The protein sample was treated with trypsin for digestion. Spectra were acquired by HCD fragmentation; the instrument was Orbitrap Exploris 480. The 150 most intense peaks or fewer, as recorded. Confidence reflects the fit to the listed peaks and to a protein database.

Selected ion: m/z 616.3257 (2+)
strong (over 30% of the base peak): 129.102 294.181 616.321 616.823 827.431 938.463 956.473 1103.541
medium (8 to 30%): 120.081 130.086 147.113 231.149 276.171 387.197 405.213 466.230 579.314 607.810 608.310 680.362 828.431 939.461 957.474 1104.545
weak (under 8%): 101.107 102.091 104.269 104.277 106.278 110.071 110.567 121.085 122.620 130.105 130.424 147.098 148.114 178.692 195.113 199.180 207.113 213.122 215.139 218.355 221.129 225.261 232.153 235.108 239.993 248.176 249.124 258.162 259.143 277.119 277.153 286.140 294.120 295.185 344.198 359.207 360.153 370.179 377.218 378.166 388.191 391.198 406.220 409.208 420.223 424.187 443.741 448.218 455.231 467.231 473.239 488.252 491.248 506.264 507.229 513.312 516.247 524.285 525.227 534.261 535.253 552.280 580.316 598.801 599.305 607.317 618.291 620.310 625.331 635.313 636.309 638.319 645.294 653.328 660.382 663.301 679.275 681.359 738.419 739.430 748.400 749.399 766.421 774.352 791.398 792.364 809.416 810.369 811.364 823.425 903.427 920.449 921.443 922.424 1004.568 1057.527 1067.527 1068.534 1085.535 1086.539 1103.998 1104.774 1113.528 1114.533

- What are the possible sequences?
  KFEFTIGDFK, probability 99%

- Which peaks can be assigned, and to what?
  y1 at 147.113 | y2 at 294.181 | y3 at 409.208 | y4 at 466.230 | y5 at 579.314 | y6 at 680.362 | y7 at 827.431 | y8 at 956.473 | y9 at 1103.541 | b2 at 276.171 | b3 at 405.213 | b4 at 552.280 | b5 at 653.328 | b8 at 938.463 | b9 at 1085.535 | y1-H2O at 129.102 | y1-NH3 at 130.086 | y2-NH3 at 277.153 | y3-H2O at 391.198 | y4-H2O at 448.218 | y7-H2O at 809.416 | b2-H2O at 258.162 | b2-NH3 at 259.143 | b3-NH3 at 388.191 | b4-NH3 at 535.253 | b5-H2O at 635.313 | b6-H2O at 748.400 | b8-H2O at 920.449 | b8-NH3 at 921.443 | b9-H2O at 1067.527 | a1 at 101.107 | a2 at 248.176 | a3 at 377.218 | a4 at 524.285 | a5 at 625.331 | prec-H2O++ at 607.317 | prec-NH3++ at 607.810 | prec++ at 616.321 | TI internal at 215.139 | FT-CO internal at 221.129 | FT internal at 249.124 | FE internal at 277.119 | IGD internal at 286.140 | EFT-H2O internal at 360.153 | EFT internal at 378.166 | FEF internal at 424.187 | EFTI internal at 491.248 | immonium F at 120.081 | immonium F isotope at 121.085 | y1-H2O isotope at 130.105 | y1 isotope at 148.114 | y2 isotope at 295.185 | b3 isotope at 406.220 | y4 isotope at 467.231 | y5 isotope at 580.316 | prec-NH3++ isotope at 608.310 | prec++ isotope at 616.823 | y6 isotope at 681.359 | b6-H2O isotope at 749.399 | y7 isotope at 828.431 | b8 isotope at 939.461 | y8 isotope at 957.474 | b9-H2O isotope at 1068.534 | b9 isotope at 1086.539 | y9 isotope at 1104.545

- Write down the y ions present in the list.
  y1, y2, y3, y4, y5, y6, y7, y8 and y9.